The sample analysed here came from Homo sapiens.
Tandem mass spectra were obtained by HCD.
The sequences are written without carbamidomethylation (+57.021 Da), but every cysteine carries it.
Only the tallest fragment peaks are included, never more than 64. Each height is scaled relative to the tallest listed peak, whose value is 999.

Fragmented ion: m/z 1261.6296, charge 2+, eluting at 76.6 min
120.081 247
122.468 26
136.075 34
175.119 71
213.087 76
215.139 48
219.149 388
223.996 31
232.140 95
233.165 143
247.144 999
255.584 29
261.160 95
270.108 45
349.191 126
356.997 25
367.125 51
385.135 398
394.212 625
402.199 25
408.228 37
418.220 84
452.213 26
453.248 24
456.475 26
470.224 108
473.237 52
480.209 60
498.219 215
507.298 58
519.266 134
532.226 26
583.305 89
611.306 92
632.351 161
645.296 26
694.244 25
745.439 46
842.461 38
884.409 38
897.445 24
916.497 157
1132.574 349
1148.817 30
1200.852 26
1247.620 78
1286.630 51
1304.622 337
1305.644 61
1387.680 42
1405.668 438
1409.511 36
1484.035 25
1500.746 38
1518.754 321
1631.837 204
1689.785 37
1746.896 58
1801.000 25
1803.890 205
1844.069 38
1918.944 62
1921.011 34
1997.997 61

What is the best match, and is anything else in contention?
1) FVFLPDGDILTGDSEGNILTWGR | 0.99

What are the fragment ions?
175.119: y1
232.140: y2
418.220: y3
519.266: y4
632.351: y5
745.439: y6
916.497: y8
1132.574: y10
1304.622: y12
1405.668: y13
1518.754: y14
1631.837: y15
1803.890: y17
247.144: b2
394.212: b3
507.298: b4
1500.746: y14-18
219.149: a2
213.087: PD internal
215.139: LT internal
233.165: FL-28 internal
261.160: FL internal
270.108: PDG internal
385.135: PDGD internal
473.237: FLPD internal
498.219: PDGDI internal
611.306: PDGDIL internal
120.081: F immonium

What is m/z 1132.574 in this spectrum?
m/z 1132.574, ion y10, the last 10 residues (SEGNILTWGR), charge 1+.

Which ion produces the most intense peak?
m/z 247.144 is identified as b2, representing the first 2 residues (FV), charge 1+.

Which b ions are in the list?
b2, b3 and b4.

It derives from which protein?
Echinoderm microtubule-associated protein-like 3 (EML3, Q32P44), residues 465 to 487.